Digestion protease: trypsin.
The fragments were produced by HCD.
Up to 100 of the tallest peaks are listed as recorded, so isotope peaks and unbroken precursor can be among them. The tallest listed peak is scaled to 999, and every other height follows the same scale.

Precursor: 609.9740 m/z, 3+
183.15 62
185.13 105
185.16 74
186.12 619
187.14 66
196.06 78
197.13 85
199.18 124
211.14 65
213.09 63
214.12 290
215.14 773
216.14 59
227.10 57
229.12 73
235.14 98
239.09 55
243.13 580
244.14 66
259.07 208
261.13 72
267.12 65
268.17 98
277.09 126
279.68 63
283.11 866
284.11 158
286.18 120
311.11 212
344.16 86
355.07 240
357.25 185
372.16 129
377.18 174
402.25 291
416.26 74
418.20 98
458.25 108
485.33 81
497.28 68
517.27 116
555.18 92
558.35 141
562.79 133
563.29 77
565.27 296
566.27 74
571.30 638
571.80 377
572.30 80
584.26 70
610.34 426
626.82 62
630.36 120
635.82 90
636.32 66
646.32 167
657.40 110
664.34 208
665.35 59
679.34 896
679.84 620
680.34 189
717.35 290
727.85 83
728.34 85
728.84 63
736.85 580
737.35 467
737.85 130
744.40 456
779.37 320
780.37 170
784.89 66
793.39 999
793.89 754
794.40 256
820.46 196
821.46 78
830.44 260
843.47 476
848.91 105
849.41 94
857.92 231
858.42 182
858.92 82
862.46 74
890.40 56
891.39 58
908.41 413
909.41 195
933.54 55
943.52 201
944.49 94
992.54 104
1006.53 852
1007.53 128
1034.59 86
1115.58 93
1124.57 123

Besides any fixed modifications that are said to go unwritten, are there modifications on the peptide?
No modifications to list.

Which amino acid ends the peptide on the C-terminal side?
Residue: arginine (R).

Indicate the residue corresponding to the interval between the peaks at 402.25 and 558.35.
Difference 156.10, in line with arginine (R) (residue mass 156.10).

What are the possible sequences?
LEIDSEPEELDRINR
Probability correct: 99%
Close rivals: none

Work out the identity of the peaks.
| m/z | ion |
|---|---|
| 402.25 | y(3) |
| 558.35 | y(4) |
| 279.68 | y(4) 2+ |
| 458.25 | y(7) 2+ |
| 571.30 | y(9) 2+ |
| 635.82 | y(10) 2+ |
| 679.34 | y(11) 2+ |
| 736.85 | y(12) 2+ |
| 793.39 | y(13) 2+ |
| 857.92 | y(14) 2+ |
| 243.13 | b(2) |
| 1124.57 | y(9)-NH3 |
| 562.79 | y(9)-NH3 2+ |
| 626.82 | y(10)-H2O 2+ |
| 727.85 | y(12)-H2O 2+ |
| 728.34 | y(12)-NH3 2+ |
| 784.89 | y(13)-NH3 2+ |
| 848.91 | y(14)-H2O 2+ |
| 215.14 | a(2) |
| 584.26 | int PEELD |
| 216.14 | a(2) iso1 |
| 244.14 | b(2) iso1 |
| 563.29 | y(9)-NH3 2+ iso1 |
| 571.80 | y(9) 2+ iso1 |
| 572.30 | y(9) 2+ iso2 |
| 636.32 | y(10) 2+ iso1 |
| 679.84 | y(11) 2+ iso1 |
| 680.34 | y(11) 2+ iso2 |
| 728.84 | y(12)-NH3 2+ iso1 |
| 737.35 | y(12) 2+ iso1 |
| 737.85 | y(12) 2+ iso2 |
| 793.89 | y(13) 2+ iso1 |
| 794.40 | y(13) 2+ iso2 |
| 849.41 | y(14)-H2O 2+ iso1 |
| 858.42 | y(14) 2+ iso1 |
| 858.92 | y(14) 2+ iso2 |
Another precursor seems to contribute: NVYVNLDGVAR (2+, m/z 610.33): b(2) 214.12, b(3) 377.18, y(5) 517.27, y(6) 630.36, y(7) 744.40, y(8) 843.47, y(9) 1006.53